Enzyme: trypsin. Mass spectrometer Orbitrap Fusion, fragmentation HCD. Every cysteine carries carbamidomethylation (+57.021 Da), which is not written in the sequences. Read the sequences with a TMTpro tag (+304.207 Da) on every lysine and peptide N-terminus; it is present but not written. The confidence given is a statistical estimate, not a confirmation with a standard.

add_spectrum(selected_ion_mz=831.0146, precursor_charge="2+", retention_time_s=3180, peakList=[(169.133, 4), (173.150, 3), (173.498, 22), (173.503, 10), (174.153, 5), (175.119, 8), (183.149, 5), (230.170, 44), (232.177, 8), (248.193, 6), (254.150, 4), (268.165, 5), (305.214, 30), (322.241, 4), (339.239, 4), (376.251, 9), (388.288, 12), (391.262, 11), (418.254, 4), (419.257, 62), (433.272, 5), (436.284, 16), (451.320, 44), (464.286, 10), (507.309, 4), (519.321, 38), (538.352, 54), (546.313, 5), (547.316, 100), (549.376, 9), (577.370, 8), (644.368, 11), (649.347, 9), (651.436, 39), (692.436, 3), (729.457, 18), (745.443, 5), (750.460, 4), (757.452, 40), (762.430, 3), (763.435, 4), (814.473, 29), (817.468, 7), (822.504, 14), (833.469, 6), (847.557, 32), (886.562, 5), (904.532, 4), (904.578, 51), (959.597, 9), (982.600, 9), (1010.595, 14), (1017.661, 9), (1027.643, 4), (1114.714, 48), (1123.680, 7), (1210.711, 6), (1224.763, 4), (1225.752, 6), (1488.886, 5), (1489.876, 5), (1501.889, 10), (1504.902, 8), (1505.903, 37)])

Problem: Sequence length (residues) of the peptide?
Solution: The peptide has 10 residues.

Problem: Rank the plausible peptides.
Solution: NQPLGPVLSK [secure]

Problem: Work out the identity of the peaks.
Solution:
internal-GPV: 254.150
internal-PLG: 268.165
whole tag: 305.214
a1: 391.262
b1: 419.257
y1: 451.320
internal-PLGPV: 464.286
a2: 519.321
y2: 538.352
b2: 547.316
internal-PLGPVL: 577.370
b3: 644.368
y3: 651.436
a4: 729.457
b4: 757.452
b5: 814.473
precursor-NH3 2+: 822.504
y5: 847.557
y6-H2O: 886.562
y6: 904.578
a7: 982.600
b7: 1010.595
y7: 1017.661
y8: 1114.714
b8: 1123.680
b9: 1210.711
y9-H2O: 1224.763
y9-NH3: 1225.752

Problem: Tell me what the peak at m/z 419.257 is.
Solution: Identity of m/z 419.257: b1 - the first residue (N), charge 1+.

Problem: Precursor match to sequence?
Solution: The expected m/z is 831.0157, making the error -1.3 ppm.

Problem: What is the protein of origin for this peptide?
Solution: SHC-transforming protein 3 (Shc3, O70143), residues 462 to 471.

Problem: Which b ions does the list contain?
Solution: b1, b2, b3, b4, b5, b7, b8 and b9.